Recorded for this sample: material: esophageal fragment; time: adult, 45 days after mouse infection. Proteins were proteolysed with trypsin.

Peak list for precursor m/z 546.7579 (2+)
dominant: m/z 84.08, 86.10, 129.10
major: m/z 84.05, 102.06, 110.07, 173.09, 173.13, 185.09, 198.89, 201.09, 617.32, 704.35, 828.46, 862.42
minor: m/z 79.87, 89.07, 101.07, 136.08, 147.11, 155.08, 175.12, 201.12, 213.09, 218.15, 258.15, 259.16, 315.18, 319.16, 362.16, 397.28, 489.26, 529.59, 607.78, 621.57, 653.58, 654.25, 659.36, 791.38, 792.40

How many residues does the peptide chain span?
11 amino acid residues.

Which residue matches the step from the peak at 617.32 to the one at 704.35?
They sit 87.03 apart, and that matches serine (S) (residue mass 87.03).

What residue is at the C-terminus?
Arginine [R].

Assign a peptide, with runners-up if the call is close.
  ETASSAGGWAR	confident

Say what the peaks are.
617.32: y6 | 704.35: y7 | 862.42: y9 | 102.06: a1 | 84.05: immonium E-H2O | 175.12: y1 | 791.38: y8 | 213.09: b2-H2O | 489.26: y4